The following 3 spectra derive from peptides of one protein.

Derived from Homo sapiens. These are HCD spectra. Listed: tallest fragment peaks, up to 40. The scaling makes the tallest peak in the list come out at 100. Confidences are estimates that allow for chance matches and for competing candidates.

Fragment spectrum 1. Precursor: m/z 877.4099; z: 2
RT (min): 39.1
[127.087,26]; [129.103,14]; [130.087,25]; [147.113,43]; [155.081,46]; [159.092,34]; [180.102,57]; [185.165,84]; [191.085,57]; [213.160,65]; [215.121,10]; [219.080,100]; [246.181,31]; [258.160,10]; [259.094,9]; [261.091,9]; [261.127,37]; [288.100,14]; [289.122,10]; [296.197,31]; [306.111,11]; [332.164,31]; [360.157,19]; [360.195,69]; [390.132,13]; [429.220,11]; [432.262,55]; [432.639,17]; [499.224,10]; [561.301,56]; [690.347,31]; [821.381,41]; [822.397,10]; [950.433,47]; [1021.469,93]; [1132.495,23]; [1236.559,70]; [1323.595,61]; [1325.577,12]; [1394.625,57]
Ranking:
  VLM(ox)ASSQAEMEEWVK (very high)
Labelled peaks: 129.103 is y1-18; 130.087 is y1-17; 147.113 is y1; 159.092 is imm(W); 185.165 is a2; 191.085 is M(ox)A-28 internal; 213.160 is b2; 219.080 is M(ox)A internal; 246.181 is y2; 259.094 is EE internal; 261.091 is EM internal; 261.127 is LM(ox) internal; 288.100 is M(ox)AS-18 internal; 296.197 is b3-64; 306.111 is M(ox)AS internal; 332.164 is LM(ox)A internal; 360.195 is b3; 390.132 is EME internal; 432.262 is y3; 561.301 is y4; 690.347 is y5; 821.381 is y6; 950.433 is y7; 1021.469 is y8; 1132.495 is y9-17; 1236.559 is y10; 1323.595 is y11; 1394.625 is y12

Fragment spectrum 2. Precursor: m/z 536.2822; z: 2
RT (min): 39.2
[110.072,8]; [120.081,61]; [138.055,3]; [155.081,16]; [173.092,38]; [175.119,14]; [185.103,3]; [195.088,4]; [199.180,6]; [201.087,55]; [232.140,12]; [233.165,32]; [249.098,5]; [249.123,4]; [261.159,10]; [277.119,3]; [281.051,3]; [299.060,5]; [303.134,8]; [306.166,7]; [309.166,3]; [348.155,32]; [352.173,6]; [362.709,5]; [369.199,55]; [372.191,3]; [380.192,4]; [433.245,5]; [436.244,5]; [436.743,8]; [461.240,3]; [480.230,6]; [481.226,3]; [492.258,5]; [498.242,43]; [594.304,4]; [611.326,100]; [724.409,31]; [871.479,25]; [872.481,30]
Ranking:
  AEFILEHGR (very high)
Labelled peaks: 110.072 is imm(H); 120.081 is imm(F); 173.092 is a2; 175.119 is y1; 195.088 is HG internal; 201.087 is b2; 232.140 is y2; 233.165 is FI-28 internal; 249.123 is EF-28 internal; 261.159 is FI internal; 277.119 is EF internal; 306.166 is y5(2+); 348.155 is b3; 352.173 is y3-17; 362.709 is y6(2+); 369.199 is y3; 380.192 is LEH internal; 433.245 is a4; 436.244 is y7(2+); 461.240 is b4; 480.230 is y4-18; 498.242 is y4; 594.304 is y5-17; 611.326 is y5; 724.409 is y6; 871.479 is y7

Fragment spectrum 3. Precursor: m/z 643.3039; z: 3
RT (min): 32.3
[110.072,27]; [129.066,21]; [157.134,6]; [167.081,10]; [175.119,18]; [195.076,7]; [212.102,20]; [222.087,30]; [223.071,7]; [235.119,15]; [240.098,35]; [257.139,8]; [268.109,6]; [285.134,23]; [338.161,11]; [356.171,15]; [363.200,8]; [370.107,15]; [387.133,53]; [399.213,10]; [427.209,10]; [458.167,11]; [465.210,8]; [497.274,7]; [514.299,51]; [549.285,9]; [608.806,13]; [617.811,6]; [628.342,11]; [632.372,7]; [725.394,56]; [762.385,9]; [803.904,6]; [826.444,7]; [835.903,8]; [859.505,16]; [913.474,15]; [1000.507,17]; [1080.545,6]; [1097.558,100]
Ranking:
  EQM(ox)AAFHPSSTPNPLER (very high)
Labelled peaks: 110.072 is imm(H); 175.119 is y1; 212.102 is PN internal; 235.119 is HP internal; 240.098 is b2-18; 257.139 is FH-28 internal; 285.134 is FH internal; 356.171 is AFH internal; 363.200 is y6(2+); 387.133 is b3-18; 427.209 is AAFH internal; 458.167 is b4-18; 497.274 is y4-17; 514.299 is y4; 549.285 is y10(2+); 608.806 is y11-18(2+); 617.811 is y11(2+); 628.342 is y5; 725.394 is y6; 762.385 is y14(2+); 803.904 is y15-64(2+); 826.444 is y7; 835.903 is y15(2+); 913.474 is y8; 1000.507 is y9; 1097.558 is y10

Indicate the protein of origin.
Rho GTPase-activating protein 25 (ARHGAP25, P42331).

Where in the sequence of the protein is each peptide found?
EQMAAFHPSSTPNPLER (30-46), VLMASSQAEMEEWVK (130-144), AEFILEHGR (184-192).

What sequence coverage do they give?
The peptides cover 41 of the 645 residues, i.e. 6%.